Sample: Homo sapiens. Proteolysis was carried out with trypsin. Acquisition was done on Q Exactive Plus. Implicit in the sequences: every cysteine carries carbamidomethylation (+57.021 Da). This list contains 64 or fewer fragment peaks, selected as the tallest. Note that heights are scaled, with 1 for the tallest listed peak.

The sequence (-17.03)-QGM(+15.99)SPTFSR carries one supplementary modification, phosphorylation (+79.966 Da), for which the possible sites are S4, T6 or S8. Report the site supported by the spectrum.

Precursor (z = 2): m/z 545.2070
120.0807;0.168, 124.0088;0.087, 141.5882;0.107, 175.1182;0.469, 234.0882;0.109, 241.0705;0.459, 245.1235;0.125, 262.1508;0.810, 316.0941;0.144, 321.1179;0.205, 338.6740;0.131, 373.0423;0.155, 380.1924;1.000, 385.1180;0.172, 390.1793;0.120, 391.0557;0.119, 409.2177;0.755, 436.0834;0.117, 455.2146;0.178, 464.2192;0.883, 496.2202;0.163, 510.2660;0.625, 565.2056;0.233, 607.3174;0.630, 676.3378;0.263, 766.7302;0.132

Position of the modification: S4. Written out: (-17.03)-QGM(+15.99)S(+79.97)PTFSR. It is S4, and not T6, that fits y4 at 510.2660 and y5 at 607.3174. Ion evidence (y2 at 262.1508, y3 at 409.2177 and y5 at 607.3174) fits S4, not S8.

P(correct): 0.99
Peaks accounted for:
imm F 120.0807
y1 175.1182
y2-NH3 245.1235
y2 262.1508
b3 316.0941
y6-H3PO4²⁺ 338.6740
b4-H3PO4 385.1180
y3 409.2177
prec-H3PO4²⁺ 496.2202
y4 510.2660
y5 607.3174
y6-H3PO4 676.3378